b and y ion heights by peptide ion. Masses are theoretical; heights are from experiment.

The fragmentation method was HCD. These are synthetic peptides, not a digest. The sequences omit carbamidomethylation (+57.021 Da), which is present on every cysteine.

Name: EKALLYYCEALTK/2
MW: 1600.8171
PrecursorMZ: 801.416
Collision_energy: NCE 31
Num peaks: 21
147.113 125 y1
248.160 259 y2
258.145 359 b2
329.182 566 b3
361.245 123 y3
432.282 171 y4
442.266 237 b4
555.350 182 b5
561.324 95 y5
718.413 60 b6
721.355 265 y6
736.895 93 y12²⁺
881.477 31 b7
884.418 568 y7
1047.482 999 y8
1160.566 675 y9
1170.550 15 b9
1241.587 32 b10
1273.650 315 y10
1344.687 395 y11
1354.671 39 b11

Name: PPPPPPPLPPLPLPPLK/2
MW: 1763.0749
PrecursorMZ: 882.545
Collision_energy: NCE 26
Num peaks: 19
147.113 19 y1
195.113 48 b2
292.166 11 b3
357.250 26 y3
454.302 117 y4
486.318 9 y9²⁺
591.386 14 y11²⁺
639.913 68 y12²⁺
664.439 23 y6
688.439 309 y13²⁺
736.966 230 y14²⁺
785.492 999 y15²⁺
834.018 198 y16²⁺
971.629 20 y9
1278.818 20 y12
1310.787 18 b13
1375.871 47 y13
1472.924 22 y14
1569.977 20 y15

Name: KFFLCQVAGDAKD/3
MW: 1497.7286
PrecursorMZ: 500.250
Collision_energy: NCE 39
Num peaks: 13
134.045 772 y1
262.140 875 y2
276.171 166 b2
333.177 846 y3
348.681 67 b5²⁺
423.239 550 b3
448.204 140 y4
505.225 753 y5
536.323 999 b4
576.262 929 y6
675.331 194 y7
696.354 440 b5
824.412 301 b6